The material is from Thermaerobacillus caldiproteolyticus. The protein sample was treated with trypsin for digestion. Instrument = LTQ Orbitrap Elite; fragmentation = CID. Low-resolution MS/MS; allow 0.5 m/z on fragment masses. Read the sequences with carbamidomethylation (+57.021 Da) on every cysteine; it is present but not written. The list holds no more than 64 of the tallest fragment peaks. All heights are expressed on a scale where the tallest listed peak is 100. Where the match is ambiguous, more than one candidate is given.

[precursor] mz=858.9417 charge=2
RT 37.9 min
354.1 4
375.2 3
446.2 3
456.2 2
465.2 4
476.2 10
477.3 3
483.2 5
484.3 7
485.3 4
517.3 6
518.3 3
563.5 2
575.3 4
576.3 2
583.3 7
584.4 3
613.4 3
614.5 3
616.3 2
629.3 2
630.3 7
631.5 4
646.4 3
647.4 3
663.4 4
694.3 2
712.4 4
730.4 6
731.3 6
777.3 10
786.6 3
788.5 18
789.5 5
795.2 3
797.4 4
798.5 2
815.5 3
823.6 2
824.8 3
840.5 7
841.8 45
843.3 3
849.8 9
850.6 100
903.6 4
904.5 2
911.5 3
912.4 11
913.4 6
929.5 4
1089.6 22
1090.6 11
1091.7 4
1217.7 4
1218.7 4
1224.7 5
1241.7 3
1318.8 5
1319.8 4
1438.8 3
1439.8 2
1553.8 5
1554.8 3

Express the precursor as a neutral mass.
1715.869 Da, the result of (m/z minus 1.00728) times 2.

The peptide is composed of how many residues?
Peptide length = 16 residues.

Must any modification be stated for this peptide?
No, none.

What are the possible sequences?
QGNVTKGEDNVVTIDK - 99%

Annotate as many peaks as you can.
375.2: y(3)
476.2: y(4)
477.3: y(4)+i
483.2: b(5)-NH3
575.3: y(5)
777.3: b(15)-H2O^2 or b(15)-NH3^2
788.5: y(7)
789.5: y(7)+i
797.4: b(8)-NH3
798.5: b(8)-NH3+i
849.8: parent-H2O^2
903.6: y(8)
904.5: y(8)+i
911.5: b(9)-H2O
912.4: b(9)-NH3
913.4: b(9)-NH3+i
929.5: b(9)
1089.6: y(10)
1090.6: y(10)+i
1217.7: y(11)
1224.7: b(12)-NH3
1241.7: b(12)
1318.8: y(12)
1319.8: y(12)+i
1438.8: b(14)-NH3
1439.8: b(14)-NH3+i
1553.8: b(15)-NH3
1554.8: b(15)-NH3+i

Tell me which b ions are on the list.
b9 and b12.